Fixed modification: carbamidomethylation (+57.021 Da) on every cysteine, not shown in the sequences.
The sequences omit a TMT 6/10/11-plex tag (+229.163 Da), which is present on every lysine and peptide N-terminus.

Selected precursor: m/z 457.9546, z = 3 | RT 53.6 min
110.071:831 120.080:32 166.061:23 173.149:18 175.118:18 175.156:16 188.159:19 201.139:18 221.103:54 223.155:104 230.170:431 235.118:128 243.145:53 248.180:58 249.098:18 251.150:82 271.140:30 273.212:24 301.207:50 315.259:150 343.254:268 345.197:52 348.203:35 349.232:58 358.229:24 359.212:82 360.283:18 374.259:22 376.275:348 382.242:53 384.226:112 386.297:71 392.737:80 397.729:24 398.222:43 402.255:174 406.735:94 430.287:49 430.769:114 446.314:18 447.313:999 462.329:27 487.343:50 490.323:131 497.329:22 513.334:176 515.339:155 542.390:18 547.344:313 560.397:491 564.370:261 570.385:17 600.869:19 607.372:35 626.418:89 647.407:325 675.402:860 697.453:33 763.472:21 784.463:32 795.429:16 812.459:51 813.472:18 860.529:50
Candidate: LFGQHLAK (99%)
Calculated monoisotopic mass: 1370.8440 Da; Matched intensity: 72%; Bond coverage: 7 of 7; Order not fixed by the main ion series: none
Fragment matches:
- imm H, 110.071
- imm F, 120.080
- int. HL-CO, 223.155
- tag ion, 230.170
- int. HL, 251.150
- a1, 315.259
- b1, 343.254
- y4++, 349.232
- y1, 376.275
- b5-H2O++, 397.729
- b5-NH3++, 398.222
- b5++, 406.735
- y2-NH3, 430.287
- y2, 447.313
- a2, 462.329
- b2, 490.323
- y3-H2O, 542.390
- b3, 547.344
- y3, 560.397
- a4, 647.407
- b4, 675.402
- y4, 697.453
- a5, 784.463
- b5-NH3, 795.429
- b5, 812.459

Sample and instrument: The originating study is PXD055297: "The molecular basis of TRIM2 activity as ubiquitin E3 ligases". Species in the dataset: Homo sapiens and Mus musculus. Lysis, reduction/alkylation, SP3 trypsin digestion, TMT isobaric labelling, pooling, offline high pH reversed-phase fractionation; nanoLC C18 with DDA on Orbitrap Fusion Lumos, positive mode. Recorded for this sample: method: TMT isobaric labelling, high pH reversed-phase fractionation, nanoLC-MS/MS DDA; fraction: fraction 7. Enzyme used for proteolysis: trypsin. The experiment used HCD for fragmentation.